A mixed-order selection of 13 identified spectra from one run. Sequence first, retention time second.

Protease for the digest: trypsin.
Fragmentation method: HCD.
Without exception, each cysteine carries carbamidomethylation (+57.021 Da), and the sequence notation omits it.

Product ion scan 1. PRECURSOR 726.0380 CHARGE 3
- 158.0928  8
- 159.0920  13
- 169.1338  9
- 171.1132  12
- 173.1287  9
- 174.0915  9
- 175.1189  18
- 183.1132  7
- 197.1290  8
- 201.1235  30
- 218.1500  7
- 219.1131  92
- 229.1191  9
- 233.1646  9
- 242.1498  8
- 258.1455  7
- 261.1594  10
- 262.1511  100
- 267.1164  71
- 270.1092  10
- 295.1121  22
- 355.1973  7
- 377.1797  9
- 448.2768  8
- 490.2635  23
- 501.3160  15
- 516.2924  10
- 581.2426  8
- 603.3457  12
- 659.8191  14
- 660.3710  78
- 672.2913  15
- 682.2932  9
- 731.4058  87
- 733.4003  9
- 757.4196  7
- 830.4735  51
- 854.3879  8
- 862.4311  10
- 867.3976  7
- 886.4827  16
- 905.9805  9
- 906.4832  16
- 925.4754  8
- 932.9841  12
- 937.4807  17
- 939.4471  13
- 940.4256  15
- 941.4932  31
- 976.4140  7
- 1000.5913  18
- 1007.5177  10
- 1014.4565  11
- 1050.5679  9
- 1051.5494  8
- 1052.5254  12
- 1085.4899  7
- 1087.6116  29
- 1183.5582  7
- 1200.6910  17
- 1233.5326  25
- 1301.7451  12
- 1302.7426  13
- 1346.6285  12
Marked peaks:
* 175.1189 = y1+
* 262.1511 = y2+
* 377.1797 = y3+
* 490.2635 = y4+
* 603.3457 = y5+
* 660.3710 = y6+
* 731.4058 = y7+
* 830.4735 = y8+
* 1000.5913 = y10+
* 1087.6116 = y11+
* 1200.6910 = y12+
* 1301.7451 = y13+
* 905.9805 = y18++
* 941.4932 = y19++
* 295.1121 = b2+
* 1233.5326 = b12+
* 1346.6285 = b13+
* 158.0928 = y1-NH3+
* 932.9841 = y19-NH3++
* 267.1164 = a2+
* 171.1132 = internal-GI
* 173.1287 = internal-LS-CO
* 183.1132 = internal-LS-H2O
* 201.1235 = internal-LS
* 229.1191 = internal-ID
* 242.1498 = internal-AGI
* 258.1455 = internal-LSG
* 906.4832 = y18++ 13C
* 1302.7426 = y13+ 13C
Best match: YMAGNSNHTLSGIVAGIIDSR
Estimated confidence: probable, 90%
RT: 67.6 min

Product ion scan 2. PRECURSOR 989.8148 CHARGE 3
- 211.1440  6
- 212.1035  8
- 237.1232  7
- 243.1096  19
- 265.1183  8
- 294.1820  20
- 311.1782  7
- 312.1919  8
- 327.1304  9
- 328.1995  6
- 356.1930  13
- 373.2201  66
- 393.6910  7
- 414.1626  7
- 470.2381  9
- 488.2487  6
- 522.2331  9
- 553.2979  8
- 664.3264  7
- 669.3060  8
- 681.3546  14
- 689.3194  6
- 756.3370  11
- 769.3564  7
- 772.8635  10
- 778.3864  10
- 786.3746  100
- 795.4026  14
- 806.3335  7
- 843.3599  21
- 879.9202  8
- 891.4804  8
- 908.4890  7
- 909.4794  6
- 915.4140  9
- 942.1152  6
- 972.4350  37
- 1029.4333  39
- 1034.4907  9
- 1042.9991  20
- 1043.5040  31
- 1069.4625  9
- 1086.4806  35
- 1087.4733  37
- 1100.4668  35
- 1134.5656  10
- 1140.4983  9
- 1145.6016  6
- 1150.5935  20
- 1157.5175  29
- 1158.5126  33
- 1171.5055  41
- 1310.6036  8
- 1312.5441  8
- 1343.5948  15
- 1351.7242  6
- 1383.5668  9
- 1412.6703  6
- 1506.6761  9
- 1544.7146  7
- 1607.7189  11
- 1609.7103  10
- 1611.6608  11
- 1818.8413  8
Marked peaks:
* 373.2201 = y3+
* 488.2487 = y4+
* 689.3194 = y6+
* 786.3746 = y7+
* 393.6910 = y7++
* 915.4140 = y8+
* 972.4350 = y9+
* 1086.4806 = y10+
* 1157.5175 = y11+
* 1343.5948 = y12+
* 1506.6761 = y13+
* 1607.7189 = y14+
* 243.1096 = b3+
* 356.1930 = b4+
* 470.2381 = b5+
* 795.4026 = b8+
* 908.4890 = b9+
* 1150.5935 = b11+
* 769.3564 = y7-NH3+
* 1069.4625 = y10-NH3+
* 1140.4983 = y11-NH3+
* 1134.5656 = y20-H2O++
* 778.3864 = b8-NH3+
* 328.1995 = a4+
* 211.1440 = internal-PI
* 212.1035 = internal-NP
* 237.1232 = internal-TY-CO
* 265.1183 = internal-TY
* 294.1820 = internal-PIT-H2O
* 312.1919 = internal-PIT
* 327.1304 = internal-NPD
* 414.1626 = internal-PSND
* 522.2331 = internal-TYWA
* 553.2979 = internal-PDLLN
* 681.3546 = internal-PDLLNQ
* 1158.5126 = y11+ 13C
Best match: GQGINPDLLNQPITYWANGEPSNDPTR
Estimated confidence: secure, 99%
RT: 67.6 min

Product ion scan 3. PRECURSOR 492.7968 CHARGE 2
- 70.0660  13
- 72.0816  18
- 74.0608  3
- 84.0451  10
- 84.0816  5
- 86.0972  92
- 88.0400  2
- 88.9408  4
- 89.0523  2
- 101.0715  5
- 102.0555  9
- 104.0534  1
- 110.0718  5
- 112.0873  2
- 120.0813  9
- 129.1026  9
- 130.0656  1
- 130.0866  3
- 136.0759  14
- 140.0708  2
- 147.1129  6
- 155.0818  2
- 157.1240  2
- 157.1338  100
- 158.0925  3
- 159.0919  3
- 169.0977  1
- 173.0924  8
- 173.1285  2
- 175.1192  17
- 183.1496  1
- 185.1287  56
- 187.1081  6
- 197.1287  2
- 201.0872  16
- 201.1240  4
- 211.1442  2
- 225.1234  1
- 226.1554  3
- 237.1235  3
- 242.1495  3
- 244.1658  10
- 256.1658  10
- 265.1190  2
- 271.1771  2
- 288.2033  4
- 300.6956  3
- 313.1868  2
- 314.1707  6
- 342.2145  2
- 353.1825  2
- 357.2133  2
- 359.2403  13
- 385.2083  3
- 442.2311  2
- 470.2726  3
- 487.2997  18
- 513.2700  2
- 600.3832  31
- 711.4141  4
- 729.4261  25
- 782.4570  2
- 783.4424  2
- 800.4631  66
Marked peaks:
* 175.1192 = y1+
* 288.2033 = y2+
* 359.2403 = y3+
* 487.2997 = y4+
* 600.3832 = y5+
* 300.6956 = y5++
* 729.4261 = y6+
* 800.4631 = y7+
* 185.1287 = b2+
* 256.1658 = b3+
* 385.2083 = b4+
* 158.0925 = y1-NH3+
* 271.1771 = y2-NH3+
* 342.2145 = y3-NH3+
* 470.2726 = y4-NH3+
* 711.4141 = y6-H2O+
* 782.4570 = y7-H2O+
* 783.4424 = y7-NH3+
* 157.1338 = a2+
* 357.2133 = a4+
* 173.0924 = internal-AE-CO
* 201.0872 = internal-AE
* 242.1495 = internal-LQ
* 313.1868 = internal-LQA
* 314.1707 = internal-LAE
* 442.2311 = internal-AELQ
* 84.0451 = immonium E-H2O
* 86.0972 = immonium L/I
* 101.0715 = immonium Q
* 102.0555 = immonium E
* 112.0873 = immonium R-NH3
Best match: ALAELQALR
Estimated confidence: secure, 99%
RT: 39.2 min

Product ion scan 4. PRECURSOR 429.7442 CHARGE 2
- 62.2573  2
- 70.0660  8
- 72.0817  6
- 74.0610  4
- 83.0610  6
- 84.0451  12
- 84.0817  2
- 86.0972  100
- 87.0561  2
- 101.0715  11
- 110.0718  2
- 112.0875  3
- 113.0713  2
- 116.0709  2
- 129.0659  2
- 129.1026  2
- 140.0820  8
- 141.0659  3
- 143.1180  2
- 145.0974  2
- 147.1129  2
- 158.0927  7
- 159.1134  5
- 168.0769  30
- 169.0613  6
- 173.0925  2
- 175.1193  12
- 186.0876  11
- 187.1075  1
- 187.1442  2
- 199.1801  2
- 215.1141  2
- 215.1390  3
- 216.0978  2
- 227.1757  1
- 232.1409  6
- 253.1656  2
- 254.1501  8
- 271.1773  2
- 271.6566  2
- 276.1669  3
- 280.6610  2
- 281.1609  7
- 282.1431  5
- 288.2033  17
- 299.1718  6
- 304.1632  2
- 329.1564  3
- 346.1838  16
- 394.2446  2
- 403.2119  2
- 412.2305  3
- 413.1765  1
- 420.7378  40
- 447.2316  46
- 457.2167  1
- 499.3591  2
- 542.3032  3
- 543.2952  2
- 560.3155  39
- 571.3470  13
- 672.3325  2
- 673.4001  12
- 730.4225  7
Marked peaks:
* 175.1193 = y1+
* 232.1409 = y2+
* 346.1838 = y3+
* 447.2316 = y4+
* 560.3155 = y5+
* 280.6610 = y5++
* 673.4001 = y6+
* 730.4225 = y7+
* 186.0876 = b2+
* 299.1718 = b3+
* 215.1141 = y2-NH3+
* 329.1564 = y3-NH3+
* 542.3032 = y5-H2O+
* 271.6566 = y5-H2O++
* 168.0769 = b2-H2O+
* 169.0613 = b2-NH3+
* 281.1609 = b3-H2O+
* 282.1431 = b3-NH3+
* 394.2446 = b4-H2O+
* 101.0715 = a1+
* 158.0927 = a2+
* 271.1773 = a3+
* 420.7378 = parent-H2O++
* 187.1442 = internal-LT-CO
* 199.1801 = internal-IL-CO
* 215.1390 = internal-LT
* 216.0978 = internal-TN
* 227.1757 = internal-IL
* 74.0610 = immonium T
* 84.0451 = immonium Q-NH3
* 86.0972 = immonium L/I
* 87.0561 = immonium N
* 112.0875 = immonium R-NH3
Best match: QGILTNGR
Estimated confidence: secure, 99%
RT: 15.0 min

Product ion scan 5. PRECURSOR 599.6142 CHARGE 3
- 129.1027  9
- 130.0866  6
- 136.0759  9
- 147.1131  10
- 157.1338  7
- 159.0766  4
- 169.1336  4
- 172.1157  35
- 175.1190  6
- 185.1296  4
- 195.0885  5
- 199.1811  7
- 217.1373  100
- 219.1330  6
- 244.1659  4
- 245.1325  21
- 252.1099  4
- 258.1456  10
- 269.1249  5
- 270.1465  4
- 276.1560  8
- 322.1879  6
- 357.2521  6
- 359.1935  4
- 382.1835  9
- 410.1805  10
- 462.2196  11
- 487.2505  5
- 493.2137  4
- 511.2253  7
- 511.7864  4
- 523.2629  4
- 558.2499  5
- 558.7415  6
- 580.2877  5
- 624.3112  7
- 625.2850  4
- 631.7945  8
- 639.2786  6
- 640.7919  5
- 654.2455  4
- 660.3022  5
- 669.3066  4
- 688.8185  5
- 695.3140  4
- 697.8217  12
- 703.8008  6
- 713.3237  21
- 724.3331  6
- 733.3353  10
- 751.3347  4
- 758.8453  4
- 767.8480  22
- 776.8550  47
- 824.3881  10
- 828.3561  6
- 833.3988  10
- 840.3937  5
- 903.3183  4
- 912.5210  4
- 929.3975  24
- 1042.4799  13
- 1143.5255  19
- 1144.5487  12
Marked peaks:
* 147.1131 = y1+
* 276.1560 = y2+
* 462.2196 = y4+
* 713.3237 = y7+
* 828.3561 = y8+
* 929.3975 = y9+
* 1042.4799 = y10+
* 1143.5255 = y11+
* 640.7919 = y12++
* 669.3066 = y13++
* 697.8217 = y14++
* 733.3353 = y15++
* 776.8550 = y16++
* 833.3988 = y17++
* 245.1325 = b2+
* 129.1027 = y1-H2O+
* 130.0866 = y1-NH3+
* 258.1456 = y2-H2O+
* 639.2786 = y6-NH3+
* 695.3140 = y7-H2O+
* 631.7945 = y12-H2O++
* 660.3022 = y13-H2O++
* 688.8185 = y14-H2O++
* 724.3331 = y15-H2O++
* 767.8480 = y16-H2O++
* 824.3881 = y17-H2O++
* 217.1373 = a2+
* 159.0766 = internal-SA
* 195.0885 = internal-GH
* 252.1099 = internal-GGH
Best match: MLSAGGHTLTDGGHGEEK
Estimated confidence: secure, 99%
RT: 17.8 min

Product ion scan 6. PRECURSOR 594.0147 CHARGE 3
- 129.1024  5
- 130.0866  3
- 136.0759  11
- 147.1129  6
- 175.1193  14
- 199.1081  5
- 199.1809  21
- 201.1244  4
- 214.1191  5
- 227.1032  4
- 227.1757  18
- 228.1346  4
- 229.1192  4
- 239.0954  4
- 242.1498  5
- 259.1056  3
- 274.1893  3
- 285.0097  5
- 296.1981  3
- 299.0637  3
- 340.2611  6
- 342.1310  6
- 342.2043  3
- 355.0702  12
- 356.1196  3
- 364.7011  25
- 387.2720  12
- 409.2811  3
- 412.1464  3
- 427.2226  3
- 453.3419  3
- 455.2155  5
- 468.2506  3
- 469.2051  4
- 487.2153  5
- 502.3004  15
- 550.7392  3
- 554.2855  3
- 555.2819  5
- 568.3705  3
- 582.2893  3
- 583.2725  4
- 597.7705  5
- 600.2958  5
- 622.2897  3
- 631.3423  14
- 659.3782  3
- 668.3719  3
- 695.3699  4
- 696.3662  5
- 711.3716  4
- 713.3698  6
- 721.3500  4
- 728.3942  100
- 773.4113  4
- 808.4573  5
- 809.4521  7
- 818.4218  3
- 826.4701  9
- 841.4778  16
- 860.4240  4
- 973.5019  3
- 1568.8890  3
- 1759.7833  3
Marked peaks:
* 175.1193 = y1+
* 274.1893 = y2+
* 387.2720 = y3+
* 502.3004 = y4+
* 631.3423 = y5+
* 728.3942 = y6+
* 364.7011 = y6++
* 841.4778 = y7+
* 227.1757 = b2+
* 340.2611 = b3+
* 453.3419 = b4+
* 568.3705 = b5+
* 826.4701 = b8+
* 711.3716 = y6-NH3+
* 808.4573 = b8-H2O+
* 199.1809 = a2+
* 199.1081 = internal-PE-CO
* 201.1244 = internal-SL
* 227.1032 = internal-PE
* 229.1192 = internal-LD
* 259.1056 = internal-GNS
* 342.1310 = internal-PED
* 342.2043 = internal-ILD
* 455.2155 = internal-LPED
* 554.2855 = internal-PEDLV
Best match: LLILDGNSLLPEDLVR
Estimated confidence: secure, 99%
RT: 78.2 min

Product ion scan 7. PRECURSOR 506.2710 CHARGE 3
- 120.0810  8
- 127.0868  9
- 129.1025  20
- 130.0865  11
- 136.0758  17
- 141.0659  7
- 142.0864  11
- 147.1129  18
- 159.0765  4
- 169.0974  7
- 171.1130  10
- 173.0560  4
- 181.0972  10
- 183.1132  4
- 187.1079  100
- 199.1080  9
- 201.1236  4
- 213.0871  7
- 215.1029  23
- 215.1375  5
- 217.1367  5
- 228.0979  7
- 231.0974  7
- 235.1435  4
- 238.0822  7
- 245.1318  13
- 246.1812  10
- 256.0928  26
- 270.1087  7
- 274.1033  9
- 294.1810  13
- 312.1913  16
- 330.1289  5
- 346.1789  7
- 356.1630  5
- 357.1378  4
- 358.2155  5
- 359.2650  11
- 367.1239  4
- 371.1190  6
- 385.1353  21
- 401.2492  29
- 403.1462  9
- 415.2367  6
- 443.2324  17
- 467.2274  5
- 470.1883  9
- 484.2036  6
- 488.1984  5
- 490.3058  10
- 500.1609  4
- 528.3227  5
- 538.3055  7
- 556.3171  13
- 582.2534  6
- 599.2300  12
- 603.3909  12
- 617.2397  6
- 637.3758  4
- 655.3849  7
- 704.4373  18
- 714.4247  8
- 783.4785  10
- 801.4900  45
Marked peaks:
* 147.1129 = y1+
* 246.1812 = y2+
* 359.2650 = y3+
* 490.3058 = y4+
* 603.3909 = y5+
* 704.4373 = y6+
* 801.4900 = y7+
* 401.2492 = y7++
* 215.1029 = b2+
* 330.1289 = b3+
* 488.1984 = b5+
* 617.2397 = b6+
* 129.1025 = y1-H2O+
* 130.0865 = y1-NH3+
* 783.4785 = y7-H2O+
* 470.1883 = b5-H2O+
* 599.2300 = b6-H2O+
* 187.1079 = a2+
* 141.0659 = internal-GT-H2O
* 159.0765 = internal-GT
* 171.1130 = internal-PT-CO
* 173.0560 = internal-DG
* 181.0972 = internal-PT-H2O
* 199.1080 = internal-PT
* 213.0871 = internal-TE-H2O
* 215.1375 = internal-TL
* 217.1367 = internal-LM-CO
* 231.0974 = internal-TE
* 245.1318 = internal-LM
* 256.0928 = internal-DGT-H2O
* 274.1033 = internal-DGT
* 294.1810 = internal-PTL-H2O
* 312.1913 = internal-PTL
* 346.1789 = internal-TLM
* 358.2155 = internal-LML
* 403.1462 = internal-DGTE
* 443.2324 = internal-PTLM
* 556.3171 = internal-PTLML
* 655.3849 = internal-PTLMLV
Best match: DVDGTEVPTLMLVK
Estimated confidence: secure, 99%
RT: 60.3 min

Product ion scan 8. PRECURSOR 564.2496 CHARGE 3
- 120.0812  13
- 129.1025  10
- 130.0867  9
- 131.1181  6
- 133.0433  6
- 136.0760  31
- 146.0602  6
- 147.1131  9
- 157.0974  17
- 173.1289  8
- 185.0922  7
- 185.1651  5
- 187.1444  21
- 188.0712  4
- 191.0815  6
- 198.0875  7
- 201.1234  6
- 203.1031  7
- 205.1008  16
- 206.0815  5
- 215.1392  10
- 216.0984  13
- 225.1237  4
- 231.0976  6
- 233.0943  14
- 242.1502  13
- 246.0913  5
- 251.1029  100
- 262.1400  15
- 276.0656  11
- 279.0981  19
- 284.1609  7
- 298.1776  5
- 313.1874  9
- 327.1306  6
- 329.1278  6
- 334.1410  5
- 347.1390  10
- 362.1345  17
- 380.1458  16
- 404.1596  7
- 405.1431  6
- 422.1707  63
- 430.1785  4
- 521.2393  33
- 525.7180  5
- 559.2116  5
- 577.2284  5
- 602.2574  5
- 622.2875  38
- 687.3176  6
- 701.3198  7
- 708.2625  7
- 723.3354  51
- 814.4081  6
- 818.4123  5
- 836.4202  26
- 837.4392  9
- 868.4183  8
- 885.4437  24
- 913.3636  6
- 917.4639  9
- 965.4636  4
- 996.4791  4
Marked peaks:
* 147.1131 = y1+
* 262.1400 = y2+
* 422.1707 = y3+
* 521.2393 = y4+
* 622.2875 = y5+
* 723.3354 = y6+
* 836.4202 = y7+
* 965.4636 = y8+
* 279.0981 = b2+
* 380.1458 = b3+
* 129.1025 = y1-H2O+
* 130.0867 = y1-NH3+
* 404.1596 = y3-H2O+
* 405.1431 = y3-NH3+
* 818.4123 = y7-H2O+
* 362.1345 = b3-H2O+
* 708.2625 = b6-H2O+
* 251.1029 = a2+
* 173.1289 = internal-TV-CO
* 185.0922 = internal-TT-H2O
* 187.1444 = internal-LT-CO
* 198.0875 = internal-NT-H2O
* 201.1234 = internal-TV
* 203.1031 = internal-TT
* 205.1008 = internal-TM-CO
* 215.1392 = internal-LT
* 216.0984 = internal-NT
* 231.0976 = internal-TE
* 233.0943 = internal-TM
* 246.0913 = internal-MN
* 276.0656 = internal-CD
* 329.1278 = internal-TMN-H2O
* 347.1390 = internal-TMN
* 133.0433 = immonium C(cam)
* 136.0760 = immonium Y
Best match: DYTMNTELTTVCDK
Estimated confidence: secure, 99%
RT: 42.9 min

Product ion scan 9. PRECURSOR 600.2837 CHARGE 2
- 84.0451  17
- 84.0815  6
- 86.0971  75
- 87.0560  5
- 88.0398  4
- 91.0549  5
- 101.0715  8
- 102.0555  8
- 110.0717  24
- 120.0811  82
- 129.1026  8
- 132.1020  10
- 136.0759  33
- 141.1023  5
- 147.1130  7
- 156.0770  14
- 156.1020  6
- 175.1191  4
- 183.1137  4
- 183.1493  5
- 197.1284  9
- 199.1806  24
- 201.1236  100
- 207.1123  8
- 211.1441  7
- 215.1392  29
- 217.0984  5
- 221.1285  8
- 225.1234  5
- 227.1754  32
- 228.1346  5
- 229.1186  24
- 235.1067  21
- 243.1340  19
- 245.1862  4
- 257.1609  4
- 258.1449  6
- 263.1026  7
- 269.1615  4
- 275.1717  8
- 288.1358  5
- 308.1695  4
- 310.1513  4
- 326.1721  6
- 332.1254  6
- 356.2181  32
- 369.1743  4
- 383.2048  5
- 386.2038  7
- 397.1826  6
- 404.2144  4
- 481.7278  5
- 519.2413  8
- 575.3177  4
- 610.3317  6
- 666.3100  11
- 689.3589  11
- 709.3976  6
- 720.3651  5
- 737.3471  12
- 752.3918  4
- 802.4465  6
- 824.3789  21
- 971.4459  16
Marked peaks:
* 147.1130 = y1+
* 275.1717 = y2+
* 404.2144 = y3+
* 519.2413 = y4+
* 666.3100 = y5+
* 737.3471 = y6+
* 369.1743 = y6++
* 824.3789 = y7+
* 971.4459 = y8+
* 229.1186 = b2+
* 129.1026 = y1-H2O+
* 257.1609 = y2-H2O+
* 258.1449 = y2-NH3+
* 386.2038 = y3-H2O+
* 88.0398 = a1+
* 201.1236 = a2+
* 207.1123 = internal-FS-CO
* 217.0984 = internal-FS-H2O
* 235.1067 = internal-FS
* 263.1026 = internal-FD
* 84.0451 = immonium E-H2O
* 84.0815 = immonium K-NH3
* 86.0971 = immonium L/I
* 101.0715 = immonium Q
* 102.0555 = immonium E
* 120.0811 = immonium F
Best match: DIFSAFDEQK
Estimated confidence: secure, 99%
RT: 59.6 min

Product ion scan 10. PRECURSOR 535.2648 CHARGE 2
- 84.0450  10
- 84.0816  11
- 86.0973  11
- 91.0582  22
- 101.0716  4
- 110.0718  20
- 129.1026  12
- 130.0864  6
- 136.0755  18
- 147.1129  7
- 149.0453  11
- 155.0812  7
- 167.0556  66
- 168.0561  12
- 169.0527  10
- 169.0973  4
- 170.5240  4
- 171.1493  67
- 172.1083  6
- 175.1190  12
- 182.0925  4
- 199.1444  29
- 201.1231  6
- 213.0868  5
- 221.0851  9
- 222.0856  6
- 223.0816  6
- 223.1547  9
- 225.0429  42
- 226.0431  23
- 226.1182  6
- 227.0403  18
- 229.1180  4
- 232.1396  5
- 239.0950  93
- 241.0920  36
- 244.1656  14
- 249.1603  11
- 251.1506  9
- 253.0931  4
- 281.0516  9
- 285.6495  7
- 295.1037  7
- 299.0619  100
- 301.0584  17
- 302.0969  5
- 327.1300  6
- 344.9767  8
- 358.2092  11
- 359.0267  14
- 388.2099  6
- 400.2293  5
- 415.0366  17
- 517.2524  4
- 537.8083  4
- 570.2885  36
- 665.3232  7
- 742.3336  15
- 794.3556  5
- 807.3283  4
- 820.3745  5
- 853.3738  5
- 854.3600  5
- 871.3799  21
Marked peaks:
* 147.1129 = y1+
* 244.1656 = y2+
* 358.2092 = y3+
* 570.2885 = y5+
* 285.6495 = y5++
* 742.3336 = y7+
* 871.3799 = y8+
* 199.1444 = b2+
* 129.1026 = y1-H2O+
* 130.0864 = y1-NH3+
* 853.3738 = y8-H2O+
* 854.3600 = y8-NH3+
* 171.1493 = a2+
* 302.0969 = internal-EGD
* 327.1300 = internal-PDN
* 84.0450 = immonium E-H2O
* 84.0816 = immonium K-NH3
Best match: VVEGDPDNPK
Estimated confidence: secure, 99%
RT: 9.1 min

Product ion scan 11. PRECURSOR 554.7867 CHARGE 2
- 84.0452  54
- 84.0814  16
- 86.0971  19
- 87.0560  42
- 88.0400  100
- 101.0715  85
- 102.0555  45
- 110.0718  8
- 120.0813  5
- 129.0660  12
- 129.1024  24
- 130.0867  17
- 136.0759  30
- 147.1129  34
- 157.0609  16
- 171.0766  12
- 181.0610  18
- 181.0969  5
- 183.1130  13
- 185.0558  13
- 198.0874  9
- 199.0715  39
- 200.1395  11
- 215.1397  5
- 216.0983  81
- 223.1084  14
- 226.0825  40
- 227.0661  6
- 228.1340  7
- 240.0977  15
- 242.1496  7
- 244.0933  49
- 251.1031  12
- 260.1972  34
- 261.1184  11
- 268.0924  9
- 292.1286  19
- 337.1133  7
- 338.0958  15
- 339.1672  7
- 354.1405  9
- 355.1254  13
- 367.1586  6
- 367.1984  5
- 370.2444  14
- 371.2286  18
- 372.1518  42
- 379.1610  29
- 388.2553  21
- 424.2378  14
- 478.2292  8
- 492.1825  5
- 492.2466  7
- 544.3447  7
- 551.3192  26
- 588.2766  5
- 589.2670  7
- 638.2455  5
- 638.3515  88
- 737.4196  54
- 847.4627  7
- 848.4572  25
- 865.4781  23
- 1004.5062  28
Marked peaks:
* 147.1129 = y1+
* 260.1972 = y2+
* 388.2553 = y3+
* 551.3192 = y4+
* 638.3515 = y5+
* 737.4196 = y6+
* 865.4781 = y7+
* 244.0933 = b2+
* 372.1518 = b3+
* 129.1024 = y1-H2O+
* 130.0867 = y1-NH3+
* 370.2444 = y3-H2O+
* 371.2286 = y3-NH3+
* 847.4627 = y7-H2O+
* 848.4572 = y7-NH3+
* 424.2378 = y7-H2O++
* 226.0825 = b2-H2O+
* 227.0661 = b2-NH3+
* 354.1405 = b3-H2O+
* 355.1254 = b3-NH3+
* 87.0560 = a1+
* 216.0983 = a2+
* 200.1395 = internal-QV-CO
* 223.1084 = internal-SY-CO
* 228.1340 = internal-QV
* 242.1496 = internal-QL
* 251.1031 = internal-SY
* 292.1286 = internal-YQ
* 379.1610 = internal-SYQ
* 478.2292 = internal-QVSY
* 492.2466 = internal-SYQL
* 84.0452 = immonium E-H2O
* 84.0814 = immonium K-NH3
* 86.0971 = immonium L/I
* 101.0715 = immonium Q
* 102.0555 = immonium E
* 136.0759 = immonium Y
Best match: NEQVSYQLK
Estimated confidence: secure, 99%
RT: 22.1 min

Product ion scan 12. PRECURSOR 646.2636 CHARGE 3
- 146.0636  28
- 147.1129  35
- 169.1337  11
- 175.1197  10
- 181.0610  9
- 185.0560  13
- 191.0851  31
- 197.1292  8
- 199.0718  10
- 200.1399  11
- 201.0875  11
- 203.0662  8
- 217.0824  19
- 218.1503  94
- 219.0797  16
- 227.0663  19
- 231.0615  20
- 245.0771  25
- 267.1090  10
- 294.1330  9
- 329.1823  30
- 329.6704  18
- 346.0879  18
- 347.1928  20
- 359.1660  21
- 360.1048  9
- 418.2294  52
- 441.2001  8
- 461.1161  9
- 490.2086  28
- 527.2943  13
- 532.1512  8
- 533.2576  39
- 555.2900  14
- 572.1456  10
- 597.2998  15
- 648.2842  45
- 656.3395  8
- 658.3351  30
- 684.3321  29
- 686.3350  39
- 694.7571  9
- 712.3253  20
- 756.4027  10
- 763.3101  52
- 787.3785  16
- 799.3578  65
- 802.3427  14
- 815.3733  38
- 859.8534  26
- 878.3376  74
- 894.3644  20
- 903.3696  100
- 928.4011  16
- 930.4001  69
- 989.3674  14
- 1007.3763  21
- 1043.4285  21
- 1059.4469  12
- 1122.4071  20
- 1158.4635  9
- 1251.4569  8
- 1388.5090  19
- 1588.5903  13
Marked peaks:
* 147.1129 = y1+
* 218.1503 = y2+
* 347.1928 = y3+
* 418.2294 = y4+
* 533.2576 = y5+
* 648.2842 = y6+
* 763.3101 = y7+
* 878.3376 = y8+
* 1007.3763 = y9+
* 1122.4071 = y10+
* 1251.4569 = y11+
* 802.3427 = y14++
* 859.8534 = y15++
* 903.3696 = y16++
* 219.0797 = b2+
* 490.2086 = b4+
* 294.1330 = b5++
* 686.3350 = b6+
* 815.3733 = b7+
* 930.4001 = b8+
* 1059.4469 = b9+
* 200.1399 = y2-H2O+
* 329.1823 = y3-H2O+
* 989.3674 = y9-H2O+
* 894.3644 = y16-H2O++
* 191.0851 = a2+
* 658.3351 = a6+
* 787.3785 = a7+
* 169.1337 = internal-PV-CO
* 185.0560 = internal-SD-H2O
* 197.1292 = internal-PV
* 201.0875 = internal-AE
* 203.0662 = internal-SD
* 217.0824 = internal-ED-CO
* 227.0663 = internal-ED-H2O
* 231.0615 = internal-DD
* 245.0771 = internal-ED
* 346.0879 = internal-DDD
* 359.1660 = internal-SDR
* 360.1048 = internal-DED
* 441.2001 = internal-PVED
* 461.1161 = internal-DDDD
Best match: MSDRPVEDEDDDDAEAK
Estimated confidence: secure, 99%
RT: 15.8 min

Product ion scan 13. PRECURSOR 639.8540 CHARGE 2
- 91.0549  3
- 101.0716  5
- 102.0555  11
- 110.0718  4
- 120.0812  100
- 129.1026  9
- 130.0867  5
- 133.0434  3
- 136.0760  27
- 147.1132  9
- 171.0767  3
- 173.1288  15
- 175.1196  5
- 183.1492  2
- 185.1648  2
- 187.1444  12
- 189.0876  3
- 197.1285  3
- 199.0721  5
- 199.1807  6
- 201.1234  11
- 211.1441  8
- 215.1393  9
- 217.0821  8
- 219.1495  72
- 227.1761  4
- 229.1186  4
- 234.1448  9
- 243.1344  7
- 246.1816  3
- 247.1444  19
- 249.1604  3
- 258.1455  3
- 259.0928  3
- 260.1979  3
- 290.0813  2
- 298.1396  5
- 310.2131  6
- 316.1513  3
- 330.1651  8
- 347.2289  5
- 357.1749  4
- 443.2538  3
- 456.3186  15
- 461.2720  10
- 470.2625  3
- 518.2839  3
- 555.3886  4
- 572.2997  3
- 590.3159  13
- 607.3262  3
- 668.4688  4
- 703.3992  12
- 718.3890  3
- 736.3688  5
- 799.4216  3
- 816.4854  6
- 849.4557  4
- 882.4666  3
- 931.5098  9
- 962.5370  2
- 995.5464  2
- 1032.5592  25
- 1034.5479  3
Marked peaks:
* 147.1132 = y1+
* 234.1448 = y2+
* 347.2289 = y3+
* 461.2720 = y4+
* 590.3159 = y5+
* 703.3992 = y6+
* 816.4854 = y7+
* 931.5098 = y8+
* 1032.5592 = y9+
* 247.1444 = b2+
* 129.1026 = y1-H2O+
* 130.0867 = y1-NH3+
* 572.2997 = y5-H2O+
* 219.1495 = a2+
* 173.1288 = internal-VT-CO
* 189.0876 = internal-TD-CO
* 199.0721 = internal-TD-H2O
* 199.1807 = internal-LL-CO
* 201.1234 = internal-VT
* 215.1393 = internal-LE-CO
* 217.0821 = internal-TD
* 227.1761 = internal-LL
* 229.1186 = internal-DL
* 243.1344 = internal-LE
* 298.1396 = internal-VTD-H2O
* 316.1513 = internal-VTD
* 330.1651 = internal-TDL
* 357.1749 = internal-LEN
* 443.2538 = internal-TDLL
* 470.2625 = internal-LLEN
* 102.0555 = immonium E
* 120.0812 = immonium F
Best match: FVTDLLENLSK
Estimated confidence: secure, 99%
RT: 67.6 min